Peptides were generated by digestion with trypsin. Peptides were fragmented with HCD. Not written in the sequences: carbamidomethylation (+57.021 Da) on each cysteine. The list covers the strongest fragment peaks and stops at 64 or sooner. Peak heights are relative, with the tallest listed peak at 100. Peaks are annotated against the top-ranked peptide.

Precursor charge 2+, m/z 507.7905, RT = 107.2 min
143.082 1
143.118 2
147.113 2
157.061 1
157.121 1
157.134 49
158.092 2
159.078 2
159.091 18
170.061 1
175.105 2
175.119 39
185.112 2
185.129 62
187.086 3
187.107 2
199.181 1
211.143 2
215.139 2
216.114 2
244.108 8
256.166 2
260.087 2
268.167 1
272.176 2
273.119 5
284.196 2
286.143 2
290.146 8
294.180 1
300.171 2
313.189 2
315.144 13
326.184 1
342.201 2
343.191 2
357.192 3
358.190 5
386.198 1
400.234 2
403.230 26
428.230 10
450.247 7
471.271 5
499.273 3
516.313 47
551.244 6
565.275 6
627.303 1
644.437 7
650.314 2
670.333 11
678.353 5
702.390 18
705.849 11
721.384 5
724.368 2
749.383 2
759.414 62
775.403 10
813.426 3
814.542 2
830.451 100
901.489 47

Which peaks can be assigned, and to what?
143.08 internal AA, 157.13 a2, 158.09 y1-NH3, 159.09 immonium W, 175.12 y1, 185.13 b2, 216.11 internal GW-CO, 244.11 internal GW, 256.17 b3, 272.18 internal WL-CO, 273.12 y2-NH3, 290.15 y2, 300.17 internal WL, 313.19 b4, 315.14 internal AGW, 342.20 internal LID, 343.19 y5-NH3^2, 357.19 internal GWL, 403.23 y3, 428.23 internal AGWL, 516.31 y4, 702.39 y5, 759.41 y6, 813.43 y7-NH3, 830.45 y7, 901.49 y8

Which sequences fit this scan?
LAAGWLIDR (confidence 99%)